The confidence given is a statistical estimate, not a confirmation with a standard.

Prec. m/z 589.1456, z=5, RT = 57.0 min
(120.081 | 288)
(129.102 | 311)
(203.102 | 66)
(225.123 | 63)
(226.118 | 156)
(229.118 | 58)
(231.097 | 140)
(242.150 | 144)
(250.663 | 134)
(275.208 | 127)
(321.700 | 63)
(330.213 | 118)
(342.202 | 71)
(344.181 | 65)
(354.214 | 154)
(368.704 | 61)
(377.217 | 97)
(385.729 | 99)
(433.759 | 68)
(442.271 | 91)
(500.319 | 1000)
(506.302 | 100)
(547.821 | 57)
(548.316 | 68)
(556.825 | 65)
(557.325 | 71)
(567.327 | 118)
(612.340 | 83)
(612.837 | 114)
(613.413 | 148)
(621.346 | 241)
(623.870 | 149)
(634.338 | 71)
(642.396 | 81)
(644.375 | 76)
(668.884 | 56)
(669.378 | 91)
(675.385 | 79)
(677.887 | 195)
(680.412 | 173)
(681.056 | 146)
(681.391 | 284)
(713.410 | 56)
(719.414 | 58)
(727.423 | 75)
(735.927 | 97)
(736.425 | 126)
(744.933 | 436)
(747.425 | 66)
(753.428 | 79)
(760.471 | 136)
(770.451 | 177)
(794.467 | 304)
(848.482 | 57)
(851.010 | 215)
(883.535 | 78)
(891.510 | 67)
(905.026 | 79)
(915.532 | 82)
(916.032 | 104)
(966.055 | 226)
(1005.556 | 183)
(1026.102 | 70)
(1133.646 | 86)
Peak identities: y4 at 500.319, y12++ at 744.933, b2++ at 129.102, y13++ at 794.467, immonium F at 120.081, b11++ at 621.346, y16++ at 966.055, y14++ at 851.010, b12++ at 677.887, y8 at 1005.556, b7 at 770.451, y11++ at 680.412, internal PQ at 226.118, internal PQK at 354.214, y10++ at 623.870, y4-NH3++ at 242.150, internal TE at 231.097, y6 at 760.471, y4++ at 250.663, y2 at 275.208, y12-NH3++ at 736.425, y9++ at 567.327, b11-NH3++ at 612.837, y15++ isotope at 916.032, b9++ at 506.302, b7++ at 385.729, y12-H2O++ at 735.927, b7-NH3++ at 377.217, b12-NH3++ at 669.378, b8++ at 442.271, y9 at 1133.646, b11-H2O++ at 612.340, y15++ at 915.532, b6 at 642.396, b16++ at 905.026, b7-NH3 at 753.428, b8 at 883.535, y16+++ at 644.375, b13++ at 727.423, b10++ isotope at 557.325, internal ELV at 342.202, b18++ at 1026.102, b10-NH3++ at 548.316, b8-NH3++ at 433.759, y7 at 891.510, internal TE-CO at 203.102, internal TEL at 344.181, b10++ at 556.825, b6++ at 321.700, internal VE at 229.118, b15++ at 848.482, b10-H2O++ at 547.821, b12-H2O++ at 668.884
Possible identities:
  KKISNAQLQTELVEILKNMFLPQKK: secure
Mods: none
Elemental formula: C133H229N35O37S
Monoisotopic mass: 2940.6834 Da
Precursor mass error: +2.8 ppm
Explained intensity: 87%
Bonds covered: 17 of 24
Protein: Cullin-5 (CUL5, Q93034)
Protein's organism: Homo sapiens

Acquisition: Source species: Homo sapiens. The protein sample was treated with trypsin for digestion. Tandem mass spectra were obtained by HCD.